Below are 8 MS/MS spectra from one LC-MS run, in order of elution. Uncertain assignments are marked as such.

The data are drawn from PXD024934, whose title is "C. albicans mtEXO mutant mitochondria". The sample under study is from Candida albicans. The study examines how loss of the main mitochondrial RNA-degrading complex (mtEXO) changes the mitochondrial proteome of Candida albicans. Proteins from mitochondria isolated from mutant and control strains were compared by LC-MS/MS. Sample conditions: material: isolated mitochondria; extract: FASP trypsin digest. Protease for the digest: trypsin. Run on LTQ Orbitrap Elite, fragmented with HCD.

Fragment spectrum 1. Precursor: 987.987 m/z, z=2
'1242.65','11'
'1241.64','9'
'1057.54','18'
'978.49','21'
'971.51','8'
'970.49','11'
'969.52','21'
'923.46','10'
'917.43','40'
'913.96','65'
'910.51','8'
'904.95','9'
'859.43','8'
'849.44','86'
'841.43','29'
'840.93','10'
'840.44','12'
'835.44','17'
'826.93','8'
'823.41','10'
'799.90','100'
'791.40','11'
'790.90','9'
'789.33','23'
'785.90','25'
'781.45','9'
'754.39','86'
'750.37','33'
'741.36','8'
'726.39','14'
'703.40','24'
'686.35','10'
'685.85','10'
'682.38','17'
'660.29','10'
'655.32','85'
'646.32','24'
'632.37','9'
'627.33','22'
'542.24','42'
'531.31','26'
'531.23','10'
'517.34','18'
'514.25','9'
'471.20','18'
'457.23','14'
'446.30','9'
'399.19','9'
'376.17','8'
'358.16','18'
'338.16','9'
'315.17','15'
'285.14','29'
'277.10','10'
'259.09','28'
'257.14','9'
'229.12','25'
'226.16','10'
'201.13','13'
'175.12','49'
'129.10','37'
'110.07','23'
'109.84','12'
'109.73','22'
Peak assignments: y2 277.10; y3 376.17; y9 1057.54; b3 315.17; b6 660.29; b7 789.33; b8 917.43; b11 1241.64; b12(2+) 685.85; b13(2+) 750.37; b14(2+) 799.90; b15(2+) 849.44; b16(2+) 913.96; y2-H2O 259.09; y3-H2O 358.16; y4-H2O 457.23; b4-NH3 399.19; b13-H2O(2+) 741.36; b14-H2O(2+) 790.90; b14-NH3(2+) 791.40; b15-H2O(2+) 840.44; b15-NH3(2+) 840.93; b16-H2O(2+) 904.95; precursor-H2O(2+) 978.49; internal VE-CO 201.13; internal KP 226.16; internal VE 229.12; internal PKVEEV 682.38; b12(2+) isotope 686.35; b15-NH3(2+) isotope 841.43; b11 isotope 1242.65
Best candidate: KGETDEEKPKVEEVVEE picked at isotope +1
Confidence: firm, 99%
Mods: none; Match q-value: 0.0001; Stretches of unproven order: K1-E3, T4-E6, P9-V11

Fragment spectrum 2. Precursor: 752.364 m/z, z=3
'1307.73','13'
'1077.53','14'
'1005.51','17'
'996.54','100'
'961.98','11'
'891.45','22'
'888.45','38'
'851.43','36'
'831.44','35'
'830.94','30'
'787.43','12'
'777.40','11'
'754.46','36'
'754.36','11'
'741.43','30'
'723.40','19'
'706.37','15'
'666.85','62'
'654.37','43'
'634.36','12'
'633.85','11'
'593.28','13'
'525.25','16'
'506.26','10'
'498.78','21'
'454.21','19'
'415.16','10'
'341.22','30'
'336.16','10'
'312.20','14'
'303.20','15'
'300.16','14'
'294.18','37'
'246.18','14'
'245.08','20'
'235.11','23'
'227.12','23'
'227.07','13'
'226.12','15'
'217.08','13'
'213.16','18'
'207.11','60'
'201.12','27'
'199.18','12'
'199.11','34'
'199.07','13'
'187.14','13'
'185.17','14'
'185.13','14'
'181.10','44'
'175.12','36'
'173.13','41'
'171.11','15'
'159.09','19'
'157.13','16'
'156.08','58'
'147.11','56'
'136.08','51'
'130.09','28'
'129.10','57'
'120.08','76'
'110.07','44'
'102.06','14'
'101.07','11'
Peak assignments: y1 175.12; y5 754.36; y6 851.43; y10(2+) 666.85; y11(2+) 723.40; y12(2+) 787.43; y13(2+) 830.94; y14(2+) 888.45; y15(2+) 961.98; y16(2+) 1005.51; b2 245.08; b2-H2O 227.07; a1 102.06; a2 217.08; immonium Q 101.07; immonium H 110.07; immonium F 120.08; immonium W 159.09; y13(2+) isotope 831.44
Best candidate: EDSFDSQLPIRDPQQWHR picked at isotope +1
Confidence: firm, 99%
Mods: none; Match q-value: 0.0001; Stretches of unproven order: E1-D2, P9-D12, Q14-H17

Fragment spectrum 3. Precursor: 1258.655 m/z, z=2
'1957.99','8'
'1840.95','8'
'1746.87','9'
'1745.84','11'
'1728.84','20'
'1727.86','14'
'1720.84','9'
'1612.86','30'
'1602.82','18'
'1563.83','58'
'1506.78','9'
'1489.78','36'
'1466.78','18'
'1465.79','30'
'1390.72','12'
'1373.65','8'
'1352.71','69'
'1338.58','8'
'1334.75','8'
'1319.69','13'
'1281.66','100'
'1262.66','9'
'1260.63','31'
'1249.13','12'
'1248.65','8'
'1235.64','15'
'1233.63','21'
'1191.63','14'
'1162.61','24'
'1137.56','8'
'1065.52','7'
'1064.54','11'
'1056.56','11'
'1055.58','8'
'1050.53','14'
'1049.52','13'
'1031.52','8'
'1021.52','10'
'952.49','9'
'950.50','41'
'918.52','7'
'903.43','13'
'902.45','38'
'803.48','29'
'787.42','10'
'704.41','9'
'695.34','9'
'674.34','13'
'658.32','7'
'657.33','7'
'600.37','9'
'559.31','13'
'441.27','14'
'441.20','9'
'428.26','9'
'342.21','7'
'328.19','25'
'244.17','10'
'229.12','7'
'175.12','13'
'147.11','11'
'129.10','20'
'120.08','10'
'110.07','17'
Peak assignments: y1 175.12; y4 428.26; y6 704.41; y7 803.48; y8 918.52; y9 1055.58; y11 1281.66; y12 1352.71; y13 1465.79; y14 1612.86; y15 1727.86; y16 1840.95; b5 559.31; b6 674.34; b7 787.42; b8 902.45; b9 1049.52; b10 1162.61; b11 1233.63; b9-H2O 1031.52; b12-NH3(2+) 657.33; a9 1021.52; precursor-H2O(2+) 1248.65; precursor-NH3(2+) 1249.13; internal DL 229.12; immonium H 110.07; immonium F 120.08; b9 isotope 1050.53
Best candidate: KLTTDDLDFIAPEHDVYLVGPR picked at isotope +2
Confidence: firm, 99%
Mods: none; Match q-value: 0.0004; Stretches of unproven order: K1-D5, P12-E13, Y17-L18, V19-P21

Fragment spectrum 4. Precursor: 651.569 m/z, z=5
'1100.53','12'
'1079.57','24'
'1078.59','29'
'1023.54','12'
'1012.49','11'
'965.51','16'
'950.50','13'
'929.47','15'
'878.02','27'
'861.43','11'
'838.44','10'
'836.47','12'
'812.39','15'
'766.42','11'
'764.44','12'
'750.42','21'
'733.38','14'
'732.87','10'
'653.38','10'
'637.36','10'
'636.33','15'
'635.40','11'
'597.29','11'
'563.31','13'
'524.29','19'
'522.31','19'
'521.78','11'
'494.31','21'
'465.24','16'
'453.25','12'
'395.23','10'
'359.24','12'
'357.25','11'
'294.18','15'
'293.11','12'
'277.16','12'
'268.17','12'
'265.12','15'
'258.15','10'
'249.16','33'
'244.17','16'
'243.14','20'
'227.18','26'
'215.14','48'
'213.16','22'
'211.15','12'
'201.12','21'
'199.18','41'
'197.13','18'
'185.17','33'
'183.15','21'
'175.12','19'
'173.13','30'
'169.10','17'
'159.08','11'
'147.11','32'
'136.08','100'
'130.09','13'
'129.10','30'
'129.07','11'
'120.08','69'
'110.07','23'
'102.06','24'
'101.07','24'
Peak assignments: y1 147.11; y3 357.25; y16(2+) 878.02; b8 929.47; b8(2+) 465.24; b9(2+) 521.78; b11(2+) 636.33; y1-H2O 129.10; y1-NH3 130.09; b5-NH3 597.29; b10-H2O(2+) 563.31; b15-NH3(2+) 838.44; immonium Q 101.07; immonium E 102.06; immonium H 110.07
Best candidate: RKAEEVSEITQLNPPISPLQIVQSHTPLK picked at isotope +1
Confidence: tentative, 55%
Runners-up: another sequence or form [tentative, 45%]

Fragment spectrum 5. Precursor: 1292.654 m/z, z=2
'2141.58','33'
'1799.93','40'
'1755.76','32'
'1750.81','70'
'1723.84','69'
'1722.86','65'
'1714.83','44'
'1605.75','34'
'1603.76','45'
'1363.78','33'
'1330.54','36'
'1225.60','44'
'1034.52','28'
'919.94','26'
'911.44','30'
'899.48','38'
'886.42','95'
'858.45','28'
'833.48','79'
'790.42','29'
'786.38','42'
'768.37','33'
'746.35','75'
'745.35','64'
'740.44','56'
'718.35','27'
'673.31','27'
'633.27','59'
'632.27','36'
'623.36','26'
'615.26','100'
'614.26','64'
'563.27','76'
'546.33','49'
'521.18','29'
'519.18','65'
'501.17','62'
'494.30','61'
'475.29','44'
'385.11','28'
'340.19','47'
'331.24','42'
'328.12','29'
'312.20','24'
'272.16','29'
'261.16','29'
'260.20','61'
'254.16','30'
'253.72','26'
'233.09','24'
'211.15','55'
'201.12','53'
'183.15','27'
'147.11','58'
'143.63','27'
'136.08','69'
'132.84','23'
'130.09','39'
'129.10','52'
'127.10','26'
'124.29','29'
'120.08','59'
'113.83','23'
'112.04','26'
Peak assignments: y1 147.11; y2 260.20; y3 331.24; y4 494.30; y7 833.48; b2 233.09; b5 563.27; b8 886.42; b11 1225.60; b14 1603.76; b15 1750.81; y1-H2O 129.10; y1-NH3 130.09; internal PEIYSQ 718.35; immonium F 120.08; immonium Y 136.08
Best candidate: TMSSRPPEPEIYSQFPLEYALK picked at isotope +1
Confidence: good, 90%
Mods: none; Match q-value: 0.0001; Stretches of unproven order: T1-M2, S3-R5, P6-E8, P9-I11, Y12-Q14, P16-E18

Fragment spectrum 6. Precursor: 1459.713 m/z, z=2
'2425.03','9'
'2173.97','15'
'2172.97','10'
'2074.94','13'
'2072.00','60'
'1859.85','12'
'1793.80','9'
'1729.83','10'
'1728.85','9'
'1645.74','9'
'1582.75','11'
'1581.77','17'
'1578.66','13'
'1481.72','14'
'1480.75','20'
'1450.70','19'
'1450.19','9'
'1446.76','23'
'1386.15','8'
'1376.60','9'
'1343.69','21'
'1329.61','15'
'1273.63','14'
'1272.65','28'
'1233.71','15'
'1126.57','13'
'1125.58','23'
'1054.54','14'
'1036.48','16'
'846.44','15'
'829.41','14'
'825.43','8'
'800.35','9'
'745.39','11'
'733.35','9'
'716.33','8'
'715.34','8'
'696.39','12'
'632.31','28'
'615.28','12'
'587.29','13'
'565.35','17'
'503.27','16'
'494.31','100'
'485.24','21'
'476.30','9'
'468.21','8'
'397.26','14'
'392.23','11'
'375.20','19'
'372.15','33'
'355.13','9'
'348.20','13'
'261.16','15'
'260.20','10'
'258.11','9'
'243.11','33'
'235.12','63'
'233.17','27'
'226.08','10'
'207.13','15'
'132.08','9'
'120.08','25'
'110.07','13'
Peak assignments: y2 260.20; y3 397.26; y4 494.31; y5 565.35; y6 696.39; y7 825.43; y9 1054.54; y10 1125.58; y11 1272.65; y12 1343.69; y13 1480.75; y14 1581.77; y15 1728.85; y18 2072.00; y18(2+) 1036.48; b2 261.16; b3 375.20; b4 503.27; b5 632.31; b6 745.39; b7 846.44; b14 1645.74; b23(2+) 1329.61; b24(2+) 1386.15; y4-H2O 476.30; b5-NH3 615.28; b7-NH3 829.41; b18-H2O 2074.94; a2 233.17; precursor-H2O(2+) 1450.19; precursor-NH3(2+) 1450.70; internal PH-CO 207.13; internal PH 235.12; internal NQ 243.11; internal QE 258.11; internal PHL 348.20; internal NQE 372.15; internal INQE 485.24; immonium H 110.07; immonium F 120.08
Best candidate: FINQELTPDMFTHAFATQEMAPHLK picked at isotope +1
Confidence: firm, 99%
Mods: none; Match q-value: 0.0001; Stretches of unproven order: F1-I2, P8-M10, T17-Q18

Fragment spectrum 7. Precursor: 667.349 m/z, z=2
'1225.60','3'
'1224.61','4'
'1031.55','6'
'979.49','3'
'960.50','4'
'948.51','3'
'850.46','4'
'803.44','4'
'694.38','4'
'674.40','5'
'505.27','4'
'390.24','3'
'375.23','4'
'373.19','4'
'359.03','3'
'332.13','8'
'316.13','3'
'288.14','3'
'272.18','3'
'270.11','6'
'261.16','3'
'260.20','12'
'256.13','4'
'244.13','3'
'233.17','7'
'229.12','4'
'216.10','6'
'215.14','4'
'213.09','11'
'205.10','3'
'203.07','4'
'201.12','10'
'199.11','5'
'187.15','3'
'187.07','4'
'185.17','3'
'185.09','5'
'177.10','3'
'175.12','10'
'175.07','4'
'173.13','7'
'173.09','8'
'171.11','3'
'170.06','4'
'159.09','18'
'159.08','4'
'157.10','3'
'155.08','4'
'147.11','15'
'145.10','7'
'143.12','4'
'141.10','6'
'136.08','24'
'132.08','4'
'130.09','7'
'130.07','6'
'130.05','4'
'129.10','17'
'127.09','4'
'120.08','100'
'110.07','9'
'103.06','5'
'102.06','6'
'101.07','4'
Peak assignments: y1 147.11; y2 260.20; y3 375.23; y5 674.40; y6 803.44; y8 1031.55; b2 205.10; y1-H2O 129.10; y1-NH3 130.09; a2 177.10; immonium E 102.06; immonium F 120.08; immonium W 159.09
Best candidate: FGPDLEWLDIK picked at isotope +1
Confidence: firm, 99%
Mods: none; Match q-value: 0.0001; Stretches of unproven order: F1-G2, D4-L5, W7-L8

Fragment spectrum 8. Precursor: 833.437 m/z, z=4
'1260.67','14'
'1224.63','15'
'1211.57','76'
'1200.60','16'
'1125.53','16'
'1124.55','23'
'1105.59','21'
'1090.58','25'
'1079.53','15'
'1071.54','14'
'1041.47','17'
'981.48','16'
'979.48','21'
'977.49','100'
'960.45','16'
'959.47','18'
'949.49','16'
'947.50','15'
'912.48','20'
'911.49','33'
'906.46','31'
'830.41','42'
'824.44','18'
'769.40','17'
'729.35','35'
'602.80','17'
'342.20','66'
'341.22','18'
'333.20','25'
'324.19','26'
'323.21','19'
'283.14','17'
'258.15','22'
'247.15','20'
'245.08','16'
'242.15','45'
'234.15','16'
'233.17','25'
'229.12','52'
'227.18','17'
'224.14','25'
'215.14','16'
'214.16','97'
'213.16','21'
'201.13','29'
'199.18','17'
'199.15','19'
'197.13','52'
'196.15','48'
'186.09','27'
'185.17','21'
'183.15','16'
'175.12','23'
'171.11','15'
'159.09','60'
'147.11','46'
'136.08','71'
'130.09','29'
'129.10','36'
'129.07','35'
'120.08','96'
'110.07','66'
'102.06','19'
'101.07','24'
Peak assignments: y1 147.11; y2 333.20; y6 769.40; y7 906.46; y8 977.49; y9 1090.58; y11 1260.67; y19(2+) 1079.53; y21(2+) 1200.60; y25(3+) 959.47; b2 242.15; b3 341.22; y1-H2O 129.10; y1-NH3 130.09; y8-NH3 960.45; b2-H2O 224.14; b3-H2O 323.21; b3-NH3 324.19; a1 101.07; a2 214.16; internal VA 171.11; internal IV-CO 185.17; internal TL-H2O 197.13; internal LI-CO 199.18; internal TV 201.13; internal IV 213.16; internal TL 215.14; internal LI 227.18; immonium E 102.06; immonium H 110.07; immonium F 120.08; immonium W 159.09
Best candidate: QIVLFDTLIEHNSTEETVAVLAHEIGHWK picked at isotope +1
Confidence: good, 85%
Runners-up: another sequence or form [speculative, 15%]
Mods: none; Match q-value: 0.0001; Stretches of unproven order: Q1-I2, F5-L8, I9-E10, H11-V18, A19-V20, E24-H27